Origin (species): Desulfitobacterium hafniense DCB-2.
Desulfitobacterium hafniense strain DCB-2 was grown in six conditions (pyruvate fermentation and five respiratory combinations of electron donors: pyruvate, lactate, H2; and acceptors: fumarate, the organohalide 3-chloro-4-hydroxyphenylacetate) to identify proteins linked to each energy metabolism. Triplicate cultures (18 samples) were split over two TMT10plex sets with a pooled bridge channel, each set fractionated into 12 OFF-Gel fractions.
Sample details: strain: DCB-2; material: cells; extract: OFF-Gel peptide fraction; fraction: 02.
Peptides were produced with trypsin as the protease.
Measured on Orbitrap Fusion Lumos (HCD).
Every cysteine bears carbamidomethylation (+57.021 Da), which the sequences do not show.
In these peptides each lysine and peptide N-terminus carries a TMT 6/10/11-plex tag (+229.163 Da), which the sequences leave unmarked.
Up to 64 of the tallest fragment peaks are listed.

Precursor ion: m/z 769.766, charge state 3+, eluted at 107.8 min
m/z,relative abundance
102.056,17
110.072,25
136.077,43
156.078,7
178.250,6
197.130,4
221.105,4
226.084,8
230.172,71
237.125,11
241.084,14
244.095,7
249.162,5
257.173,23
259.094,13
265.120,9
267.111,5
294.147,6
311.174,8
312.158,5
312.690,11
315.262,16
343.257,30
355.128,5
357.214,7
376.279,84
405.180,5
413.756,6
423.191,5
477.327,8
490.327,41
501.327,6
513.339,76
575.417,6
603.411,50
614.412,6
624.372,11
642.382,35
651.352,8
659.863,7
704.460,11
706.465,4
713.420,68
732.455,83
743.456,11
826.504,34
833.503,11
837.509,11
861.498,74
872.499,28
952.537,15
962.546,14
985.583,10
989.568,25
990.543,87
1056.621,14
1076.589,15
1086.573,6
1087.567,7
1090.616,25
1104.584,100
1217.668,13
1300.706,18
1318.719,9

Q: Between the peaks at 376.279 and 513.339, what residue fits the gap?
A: With a residue mass of 137.059, histidine (H) matches the gap of 137.060.

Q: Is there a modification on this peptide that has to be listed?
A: Negative.

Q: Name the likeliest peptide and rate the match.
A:
1. IFLEEENITYLAEHK, 0.99

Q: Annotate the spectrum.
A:
- 1104.584: b7
- 990.543: b6
- 376.279: y1
- 732.455: b4
- 513.339: y2
- 861.498: b5
- 230.172: whole tag
- 713.420: y4
- 603.411: b3
- 136.077: immonium Y
- 490.327: b2
- 642.382: y3
- 826.504: y5
- 343.257: b1
- 989.568: y6
- 1090.616: y7
- 110.072: immonium H
- 257.173: y2^2
- 1300.706: b9-H2O
- 102.056: immonium E
- 315.262: a1
- 1076.589: a7
- 962.546: a6
- 241.084: internal EE-H2O
- 1217.668: b8
- 259.094: internal EE
- 624.372: y3-H2O
- 833.503: a5
- 237.125: internal TY-CO
- 704.460: a4
- 312.690: y3-H2O^2
- 265.120: internal TY
- 1318.719: b9
- 226.084: internal EN-H2O
- 357.214: y4^2
- 244.095: internal EN
- 1087.567: b7-NH3
- 1086.573: b7-H2O
- 575.417: a3
- 413.756: y5^2
- 267.111: internal EH

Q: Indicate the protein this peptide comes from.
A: ABC transporter related (Dhaf_1945, B8FR70), residues 63 to 77.

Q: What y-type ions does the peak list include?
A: y1, y2, y3, y4, y5, y6 and y7.